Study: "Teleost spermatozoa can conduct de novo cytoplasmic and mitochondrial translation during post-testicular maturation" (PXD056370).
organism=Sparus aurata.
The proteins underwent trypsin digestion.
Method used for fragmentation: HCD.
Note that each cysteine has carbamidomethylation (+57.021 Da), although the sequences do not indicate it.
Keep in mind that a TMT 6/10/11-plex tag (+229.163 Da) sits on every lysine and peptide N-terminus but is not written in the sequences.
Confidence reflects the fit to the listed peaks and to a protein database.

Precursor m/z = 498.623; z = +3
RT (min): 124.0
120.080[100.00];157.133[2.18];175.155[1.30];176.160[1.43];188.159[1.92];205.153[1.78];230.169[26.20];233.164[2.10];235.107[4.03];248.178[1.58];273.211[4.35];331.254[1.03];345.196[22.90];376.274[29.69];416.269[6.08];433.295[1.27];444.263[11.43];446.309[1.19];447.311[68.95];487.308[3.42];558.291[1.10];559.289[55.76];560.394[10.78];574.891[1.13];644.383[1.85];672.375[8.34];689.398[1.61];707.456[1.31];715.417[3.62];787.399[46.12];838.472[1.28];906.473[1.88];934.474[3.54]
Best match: DVDLDFLAK, probability 99%
PTMs: only the fixed ones
Formula: C63[13C]8H114N12[15N]2O20
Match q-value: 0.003
Organism: Sparus aurata
Peak assignments: immonium F at 120.080 | y2 at 447.311 | b3 at 559.289 | b5 at 787.399 | y1 at 376.274 | intact tag at 230.169 | b1 at 345.196 | b2 at 444.263 | y3 at 560.394 | b4 at 672.375 | a2 at 416.269 | b6 at 934.474 | a6 at 906.473 | a4 at 644.383 | y4 at 707.456